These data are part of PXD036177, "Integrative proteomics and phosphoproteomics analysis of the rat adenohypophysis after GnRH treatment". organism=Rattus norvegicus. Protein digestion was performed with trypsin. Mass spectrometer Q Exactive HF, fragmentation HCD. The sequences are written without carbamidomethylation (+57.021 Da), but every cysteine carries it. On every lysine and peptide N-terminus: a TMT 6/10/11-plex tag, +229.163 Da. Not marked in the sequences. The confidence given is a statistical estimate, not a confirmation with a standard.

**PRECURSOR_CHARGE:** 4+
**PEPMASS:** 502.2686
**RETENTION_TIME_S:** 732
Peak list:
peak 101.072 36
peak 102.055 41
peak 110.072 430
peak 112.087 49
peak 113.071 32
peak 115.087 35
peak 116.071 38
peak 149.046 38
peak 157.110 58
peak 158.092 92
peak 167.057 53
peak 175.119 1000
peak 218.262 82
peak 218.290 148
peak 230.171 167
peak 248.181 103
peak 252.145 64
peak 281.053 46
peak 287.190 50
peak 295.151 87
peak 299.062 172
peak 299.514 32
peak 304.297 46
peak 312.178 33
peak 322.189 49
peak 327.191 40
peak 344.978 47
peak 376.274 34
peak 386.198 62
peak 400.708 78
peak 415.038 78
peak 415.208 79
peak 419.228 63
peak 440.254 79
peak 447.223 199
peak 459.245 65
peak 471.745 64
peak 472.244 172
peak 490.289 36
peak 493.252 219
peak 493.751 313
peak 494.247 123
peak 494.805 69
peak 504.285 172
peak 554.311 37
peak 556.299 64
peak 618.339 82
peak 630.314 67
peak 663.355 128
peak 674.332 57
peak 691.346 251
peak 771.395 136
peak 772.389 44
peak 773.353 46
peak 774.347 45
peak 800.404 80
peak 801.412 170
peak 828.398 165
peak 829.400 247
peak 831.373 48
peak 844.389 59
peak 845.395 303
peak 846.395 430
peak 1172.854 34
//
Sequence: RIEHNQVEPSQHFR (0.99)
Mods: only the fixed ones
Precursor mass error: +0.4 ppm
Intensity explained: 34%
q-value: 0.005
Source protein: Solute carrier family 25 member 3 (Tmpo, A0A8I6ADD0)
Protein positions: 215-228
Stretches of unproven order: R1-N5, V7-E8, S10-Q11
Ions assigned: 101.072: Q immonium | 102.055: E immonium | 110.072: H immonium | 112.087: R-NH3 immonium | 157.110: y1-H2O | 158.092: y1-NH3 | 175.119: y1 | 230.171: intact tag | 322.189: y2 | 386.198: y6++ | 440.254: b5++ | 459.245: y3 | 504.285: b6++ | 618.339: b8++ | 674.332: y5 | 771.395: y6